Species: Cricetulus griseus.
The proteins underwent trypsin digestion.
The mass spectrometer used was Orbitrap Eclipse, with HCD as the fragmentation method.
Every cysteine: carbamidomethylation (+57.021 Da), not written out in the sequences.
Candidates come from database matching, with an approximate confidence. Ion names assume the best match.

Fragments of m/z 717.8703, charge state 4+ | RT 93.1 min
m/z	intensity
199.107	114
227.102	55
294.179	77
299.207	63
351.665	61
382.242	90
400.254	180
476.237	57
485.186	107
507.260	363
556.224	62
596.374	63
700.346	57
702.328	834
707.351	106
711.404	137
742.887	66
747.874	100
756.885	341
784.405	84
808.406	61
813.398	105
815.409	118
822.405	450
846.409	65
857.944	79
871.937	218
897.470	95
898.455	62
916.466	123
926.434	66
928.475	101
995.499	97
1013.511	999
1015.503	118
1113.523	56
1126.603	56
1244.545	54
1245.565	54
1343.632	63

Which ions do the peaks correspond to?
199.107	int(TP)
227.102	int(PE)
299.207	b3
351.665	y6^2+
382.242	b4-18
400.254	b4
476.237	y4
485.186	int(PEEE)
507.260	y9^2+
556.224	int(PEEEA)
596.374	b6
702.328	y6
707.351	b13^2+
711.404	b7
747.874	b14-18^2+
756.885	b14^2+
813.398	b15-18^2+
815.409	y7
822.405	b15^2+
857.944	y16^2+
871.937	b16^2+
897.470	b8
898.455	y8-18
916.466	y8
928.475	b17^2+
995.499	y9-18
1013.511	y9
1126.603	y10

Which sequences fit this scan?
KVATPVDWKEGDSVMVLPTIPEEEAK [high]

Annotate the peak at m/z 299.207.
m/z 299.207, ion b3, the first 3 residues (KVA), charge 1+.

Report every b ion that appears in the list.
b3, b4, b6, b7, b8, b13, b14, b15, b16 and b17.